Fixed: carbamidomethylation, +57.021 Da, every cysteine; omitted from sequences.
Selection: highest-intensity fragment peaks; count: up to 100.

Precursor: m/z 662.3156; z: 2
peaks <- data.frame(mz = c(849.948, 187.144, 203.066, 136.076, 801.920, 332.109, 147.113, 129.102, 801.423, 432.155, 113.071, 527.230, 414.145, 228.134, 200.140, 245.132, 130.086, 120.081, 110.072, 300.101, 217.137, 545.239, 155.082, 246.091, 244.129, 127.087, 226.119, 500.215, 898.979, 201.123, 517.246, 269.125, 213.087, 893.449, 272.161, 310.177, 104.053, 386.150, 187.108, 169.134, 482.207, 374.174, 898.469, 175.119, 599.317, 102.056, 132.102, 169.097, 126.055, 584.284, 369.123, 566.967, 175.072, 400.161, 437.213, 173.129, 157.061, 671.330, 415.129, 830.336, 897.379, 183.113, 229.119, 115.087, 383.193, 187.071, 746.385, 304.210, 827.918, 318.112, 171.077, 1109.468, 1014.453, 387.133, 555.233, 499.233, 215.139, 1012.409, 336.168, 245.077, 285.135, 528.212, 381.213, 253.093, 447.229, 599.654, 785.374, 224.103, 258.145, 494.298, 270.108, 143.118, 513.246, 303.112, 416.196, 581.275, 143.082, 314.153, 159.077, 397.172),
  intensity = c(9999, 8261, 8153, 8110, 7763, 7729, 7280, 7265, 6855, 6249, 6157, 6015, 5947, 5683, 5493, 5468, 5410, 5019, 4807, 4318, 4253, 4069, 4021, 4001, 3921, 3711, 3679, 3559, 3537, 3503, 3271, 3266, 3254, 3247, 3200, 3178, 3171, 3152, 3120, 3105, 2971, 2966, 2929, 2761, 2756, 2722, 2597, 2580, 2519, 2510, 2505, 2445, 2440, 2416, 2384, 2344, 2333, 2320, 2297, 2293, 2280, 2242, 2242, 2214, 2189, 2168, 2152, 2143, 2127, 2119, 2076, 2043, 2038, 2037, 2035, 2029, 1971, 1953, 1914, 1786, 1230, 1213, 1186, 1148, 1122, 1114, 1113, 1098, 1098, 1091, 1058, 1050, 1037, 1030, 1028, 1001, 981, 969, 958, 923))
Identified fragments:
- 102.056: imm E
- 110.072: imm H
- 120.081: imm F
- 129.102: y1-H2O
- 130.086: y1-NH3
- 136.076: imm Y
- 147.113: y1
- 175.072: a2
- 203.066: b2
- 310.177: y2
- 332.109: b3
- 381.213: y3
- 400.161: int. FHD
- 437.213: int. HDIA
- 447.229: y7^2
- 494.298: y4
- 499.233: int. VFHD
- 513.246: int. EVFH
- 746.385: y6
- 830.336: b7
- 893.449: y7
- 1014.453: b9
Possible peptides:
1) SDEVFHDIAYK [confident]
Modifications: none; Formula: C60H86N14O20; Theoretical neutral mass: 1322.6143 Da; Error: +1.8 ppm; Matched intensity: 26%; Bond coverage: 8 of 10; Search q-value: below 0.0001; Protein match: Electrogenic sodium bicarbonate cotransporter 1 (SLC4A4, Q9Y6R1); Position in protein: 349-359; Organism: Homo sapiens; Neutral mass: 1322.617 Da; Specificity: one end was not made by the enzyme

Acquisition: Organism of origin: Homo sapiens. Peptides were generated by digestion with trypsin. Fragmentation was carried out by HCD, with Q Exactive HF as the instrument.